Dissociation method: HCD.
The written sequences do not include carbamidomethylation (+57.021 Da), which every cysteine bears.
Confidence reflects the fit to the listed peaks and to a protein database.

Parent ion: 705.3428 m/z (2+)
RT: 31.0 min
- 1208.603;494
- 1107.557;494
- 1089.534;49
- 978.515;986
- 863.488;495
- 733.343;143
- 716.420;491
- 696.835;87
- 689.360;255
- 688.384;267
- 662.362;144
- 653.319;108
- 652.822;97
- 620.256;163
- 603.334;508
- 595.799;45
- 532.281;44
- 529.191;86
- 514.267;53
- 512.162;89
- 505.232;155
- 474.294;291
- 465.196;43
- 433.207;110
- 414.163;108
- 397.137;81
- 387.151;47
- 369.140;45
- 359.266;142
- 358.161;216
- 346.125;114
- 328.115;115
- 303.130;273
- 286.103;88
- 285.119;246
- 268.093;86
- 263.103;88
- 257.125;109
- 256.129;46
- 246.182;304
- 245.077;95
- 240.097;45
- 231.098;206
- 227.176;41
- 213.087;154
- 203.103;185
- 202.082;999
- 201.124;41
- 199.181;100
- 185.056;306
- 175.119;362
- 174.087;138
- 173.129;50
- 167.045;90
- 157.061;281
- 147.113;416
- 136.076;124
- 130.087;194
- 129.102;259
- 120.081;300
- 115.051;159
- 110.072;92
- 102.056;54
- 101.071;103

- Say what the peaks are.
  147.113 y1 | 246.182 y2 | 359.266 y3 | 474.294 y4 | 603.334 y5 | 716.420 y6 | 863.488 y7 | 978.515 y8 | 1107.557 y9 | 1208.603 y10 | 202.082 b2 | 303.130 b3 | 129.102 y1-H2O | 130.087 y1-NH3 | 595.799 y10-H2O 2+ | 652.822 y11-H2O 2+ | 653.319 y11-NH3 2+ | 185.056 b2-NH3 | 285.119 b3-H2O | 286.103 b3-NH3 | 414.163 b4-H2O | 529.191 b5-H2O | 174.087 a2 | 696.835 parent-NH3 2+ | 203.103 internal TE-CO | 213.087 internal TE-H2O | 231.098 internal TE | 245.077 internal ED | 263.103 internal DF | 328.115 internal TED-H2O | 346.125 internal TED | 358.161 internal IED | 505.232 internal EDFI | 102.056 immonium E | 120.081 immonium F

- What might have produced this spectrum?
  SNTEDFIEDIVK (almost certain)

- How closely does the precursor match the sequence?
  Since the calculated m/z is 705.3434, the error works out to -0.8 ppm.

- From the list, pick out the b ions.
  b2 and b3.